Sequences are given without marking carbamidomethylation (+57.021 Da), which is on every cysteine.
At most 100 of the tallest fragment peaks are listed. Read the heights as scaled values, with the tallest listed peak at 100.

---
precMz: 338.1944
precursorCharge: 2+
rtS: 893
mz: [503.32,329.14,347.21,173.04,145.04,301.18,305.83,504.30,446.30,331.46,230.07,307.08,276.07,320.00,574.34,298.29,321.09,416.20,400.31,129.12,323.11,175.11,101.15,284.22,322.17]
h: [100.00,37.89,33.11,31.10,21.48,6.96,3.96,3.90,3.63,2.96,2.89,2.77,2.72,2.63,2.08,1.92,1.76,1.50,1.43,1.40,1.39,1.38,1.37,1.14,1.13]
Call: TAGVATR
Probability: 0.99
Mods: none | Intensity explained: 77% | Bond coverage: 6 of 6 | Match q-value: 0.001 | Source protein: HTH-type transcriptional regulator Rv1816 (Rv1816, P9WMC9) | Location: 131-137 | Neutral mass: 674.374 Da | Stretches of unproven order: none
Peaks accounted for:
145.04  a2
173.04  b2
175.11  y1
230.07  b3
276.07  y2
301.18  a4
347.21  y3
446.30  y4
503.32  y5
504.30  y5+i
574.34  y6

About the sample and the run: Species sampled: Mycobacterium tuberculosis variant bovis BCG. Vesicle proteins (10 µg) separated by 12% SDS-PAGE, Coomassie stained, 4 gel pieces per lane excised, reduced, alkylated, trypsin in-gel digested; nanoLC-MS/MS on Orbitrap Velos Pro with Advance UHPLC. Recorded for this sample: strain: BCG; material: membrane vesicles; extract: SDS-PAGE in-gel tryptic digest. Digestion protease: trypsin. Analysis was carried out on LTQ Orbitrap Velos Pro. Low-resolution MS/MS; allow 0.5 m/z on fragment masses.